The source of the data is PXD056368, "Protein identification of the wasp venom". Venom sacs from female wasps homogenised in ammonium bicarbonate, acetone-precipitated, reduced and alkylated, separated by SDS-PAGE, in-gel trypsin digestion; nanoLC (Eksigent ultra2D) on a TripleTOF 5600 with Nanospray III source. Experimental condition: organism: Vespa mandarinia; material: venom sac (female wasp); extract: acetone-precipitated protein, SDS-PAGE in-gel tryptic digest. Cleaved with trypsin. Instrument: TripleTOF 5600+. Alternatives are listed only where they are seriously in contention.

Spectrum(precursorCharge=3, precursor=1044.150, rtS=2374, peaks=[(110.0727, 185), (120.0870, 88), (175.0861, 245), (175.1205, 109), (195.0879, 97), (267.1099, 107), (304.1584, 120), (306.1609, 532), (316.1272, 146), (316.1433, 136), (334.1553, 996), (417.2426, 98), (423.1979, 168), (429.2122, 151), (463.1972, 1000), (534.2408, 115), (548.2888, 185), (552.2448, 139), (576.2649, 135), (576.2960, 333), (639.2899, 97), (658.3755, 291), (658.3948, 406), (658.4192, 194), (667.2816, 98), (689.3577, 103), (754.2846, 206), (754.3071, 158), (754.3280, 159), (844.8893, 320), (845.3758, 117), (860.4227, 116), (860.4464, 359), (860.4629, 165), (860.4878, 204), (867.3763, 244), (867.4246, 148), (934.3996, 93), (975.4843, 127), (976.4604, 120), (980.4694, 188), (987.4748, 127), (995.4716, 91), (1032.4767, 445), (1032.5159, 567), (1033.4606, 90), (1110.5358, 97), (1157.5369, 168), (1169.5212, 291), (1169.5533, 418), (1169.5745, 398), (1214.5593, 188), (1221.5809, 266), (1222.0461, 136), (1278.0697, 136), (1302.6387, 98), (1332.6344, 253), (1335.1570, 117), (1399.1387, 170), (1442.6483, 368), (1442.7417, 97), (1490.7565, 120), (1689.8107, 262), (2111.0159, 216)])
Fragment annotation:
| m/z | ion |
|---|---|
| 175.1205 | y1 |
| 304.1584 | y2 |
| 417.2426 | y3 |
| 658.3948 | y5 |
| 860.4464 | y7 |
| 975.4843 | y8 |
| 1032.4767 | y9 |
| 1169.5533 | y10 |
| 1332.6344 | y11 |
| 844.8893 | y15^2 |
| 987.4748 | y18^2 |
| 2111.0159 | y19 |
| 1278.0697 | y23^2 |
| 1399.1387 | y25^2 |
| 334.1553 | b2 |
| 463.1972 | b3 |
| 689.3577 | b5 |
| 1157.5369 | b9 |
| 1214.5593 | b10 |
| 1442.6483 | b12 |
| 576.2649 | y10-H2O^2 |
| 1169.5212 | y21-NH3^2 |
| 316.1433 | b2-H2O |
| 306.1609 | a2 |
| 195.0879 | internal-HG |
| 267.1099 | internal-EH |
| 316.1272 | internal-WE |
| 423.1979 | internal-HGID |
| 429.2122 | internal-WEI |
| 110.0727 | imm H |
Proposed peptide: FWEIISDEHGIDPTGTYHGDSDLQLER (0.99)
Modifications: none | Chemical formula: C138H200N36O48 | Share of listed intensity explained: 57% | Bond coverage: 17 of 26 | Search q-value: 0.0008